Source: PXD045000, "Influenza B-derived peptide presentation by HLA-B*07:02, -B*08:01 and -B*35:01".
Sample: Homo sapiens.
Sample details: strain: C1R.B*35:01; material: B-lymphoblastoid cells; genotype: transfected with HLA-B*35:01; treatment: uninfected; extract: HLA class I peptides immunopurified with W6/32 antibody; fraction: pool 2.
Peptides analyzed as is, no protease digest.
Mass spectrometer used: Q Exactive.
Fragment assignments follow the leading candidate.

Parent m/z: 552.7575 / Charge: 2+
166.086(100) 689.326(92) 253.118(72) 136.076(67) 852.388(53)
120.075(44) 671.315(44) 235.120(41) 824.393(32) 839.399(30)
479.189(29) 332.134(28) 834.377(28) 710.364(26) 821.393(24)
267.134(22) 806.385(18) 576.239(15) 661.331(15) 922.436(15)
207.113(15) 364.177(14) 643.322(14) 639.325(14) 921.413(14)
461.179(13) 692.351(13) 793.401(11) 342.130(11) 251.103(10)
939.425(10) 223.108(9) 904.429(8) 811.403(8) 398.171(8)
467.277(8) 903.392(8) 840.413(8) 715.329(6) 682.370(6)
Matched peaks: 166.086 [y1 +F]; 253.118 [y2 +S]; 235.120 [b2 +HP]; 479.189 [b4 +DE]; 576.239 [b5 +P]; 689.326 [b6 +L]; 852.388 [b7 +Y]; 939.425 [b8 +S]; 398.171 [y3-H2O]; 332.134 [b3-H2O]; 461.179 [b4-H2O]; 671.315 [b6-H2O]; 834.377 [b7-H2O]; 921.413 [b8-H2O]; 661.331 [a6]; 824.393 [a7]; 223.108 [internal YS-CO]; 251.103 [internal YS]; 342.130 [internal PDE]; 715.329 [internal PDEPLY]; 136.076 [Y immonium]
First choice: HPDEPLYSF
Conf.: 99%
Next best: -
Calculated mass: 1103.4924 Da
Mass error: +7.3 ppm
Backbone bonds with an ion: 6 of 8
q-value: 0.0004
Source protein: General transcription factor 3C polypeptide 3 (GTF3C3, Q9Y5Q9)
Residues: 763-771
Organism: Homo sapiens
Neutral mass: 1103.500 Da
Order not fixed by the main ion series: H1-P2, D3-E4